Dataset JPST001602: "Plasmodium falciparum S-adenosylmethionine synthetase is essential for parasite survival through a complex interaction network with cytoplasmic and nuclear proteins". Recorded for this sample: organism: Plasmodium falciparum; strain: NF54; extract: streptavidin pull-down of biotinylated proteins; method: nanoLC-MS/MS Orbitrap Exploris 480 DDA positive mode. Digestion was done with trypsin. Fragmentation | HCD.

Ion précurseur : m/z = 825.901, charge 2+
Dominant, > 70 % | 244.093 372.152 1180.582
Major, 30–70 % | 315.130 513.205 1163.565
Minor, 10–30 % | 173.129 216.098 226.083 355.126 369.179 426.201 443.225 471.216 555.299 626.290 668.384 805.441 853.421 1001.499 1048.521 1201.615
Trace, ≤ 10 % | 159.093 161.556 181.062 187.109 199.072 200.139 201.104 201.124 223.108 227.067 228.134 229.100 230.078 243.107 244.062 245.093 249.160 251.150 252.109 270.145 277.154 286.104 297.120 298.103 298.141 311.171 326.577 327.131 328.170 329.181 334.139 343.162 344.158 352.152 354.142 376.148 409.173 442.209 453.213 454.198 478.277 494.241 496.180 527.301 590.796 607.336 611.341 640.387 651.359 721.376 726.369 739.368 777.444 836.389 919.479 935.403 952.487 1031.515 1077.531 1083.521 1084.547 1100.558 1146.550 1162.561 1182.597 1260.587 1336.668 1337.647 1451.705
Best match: NEAGVPMVNLLHNEN
Confidence: secure
Chemical formula: C69H111N21O24S
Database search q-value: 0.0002
Fragment matches: 200.14 int NL-28 | 201.10 int PM-28 | 216.10 a2 | 226.08 b2-18 | 227.07 b2-17 | 228.13 int NL | 229.10 int PM | 244.09 b2 | 251.15 int LH | 252.11 int HN | 297.12 b3-18 | 298.10 b3-17 | 315.13 b3 | 328.17 int VPM | 344.16 a4 | 354.14 b4-18 | 355.13 b4-17 | 372.15 b4 | 376.15 y3 | 443.23 a5 | 453.21 b5-18 | 454.20 b5-17 | 471.22 b5 | 478.28 int NLLH | 496.18 y4-17 | 513.21 y4 | 555.30 int PMVNL | 590.80 y10^2 | 626.29 y5 | 668.38 int PMVNLL | 739.37 y6 | 836.39 y7-17 | 853.42 y7 | 952.49 y8 | 1083.52 y9 | 1162.56 y10-18 | 1163.57 y10-17 | 1180.58 y10 | 1336.67 y12